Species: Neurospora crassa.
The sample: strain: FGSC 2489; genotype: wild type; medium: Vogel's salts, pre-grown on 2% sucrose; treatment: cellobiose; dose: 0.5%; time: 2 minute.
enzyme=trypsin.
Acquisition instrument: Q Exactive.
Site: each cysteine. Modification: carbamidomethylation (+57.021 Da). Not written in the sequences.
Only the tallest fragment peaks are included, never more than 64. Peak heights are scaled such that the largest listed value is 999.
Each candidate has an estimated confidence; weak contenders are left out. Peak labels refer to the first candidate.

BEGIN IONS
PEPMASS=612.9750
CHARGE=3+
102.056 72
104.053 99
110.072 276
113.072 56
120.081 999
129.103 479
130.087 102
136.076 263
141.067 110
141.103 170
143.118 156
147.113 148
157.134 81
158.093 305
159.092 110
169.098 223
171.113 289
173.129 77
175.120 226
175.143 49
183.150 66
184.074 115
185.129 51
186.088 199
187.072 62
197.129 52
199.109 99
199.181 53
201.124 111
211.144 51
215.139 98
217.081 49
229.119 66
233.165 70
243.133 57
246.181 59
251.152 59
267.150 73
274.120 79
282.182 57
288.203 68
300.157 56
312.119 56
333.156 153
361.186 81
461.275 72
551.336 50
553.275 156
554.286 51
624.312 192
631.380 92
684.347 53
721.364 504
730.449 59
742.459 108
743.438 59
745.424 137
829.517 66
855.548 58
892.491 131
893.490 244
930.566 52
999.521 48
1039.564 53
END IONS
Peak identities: 175.120 = y1 +R, 553.275 = y5, 624.312 = y6 +A, 721.364 = y7 +P, 361.186 = y7++, 171.113 = b2 +GL, 158.093 = y1-NH3, 143.118 = a2, 102.056 = Imm-E, 104.053 = Imm-M, 136.076 = Imm-Y
Candidate peptides:
* GLVETDISMAVPAGTYGR, probability 90%
Modifications: none
Mass error: -3.0 ppm
Explained intensity: 28%
Cleavages seen: 5 of 17
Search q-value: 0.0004
Precursor neutral mass: 1835.903 Da
Stretches of unproven order: G1-L2, V3-V11, G14-G17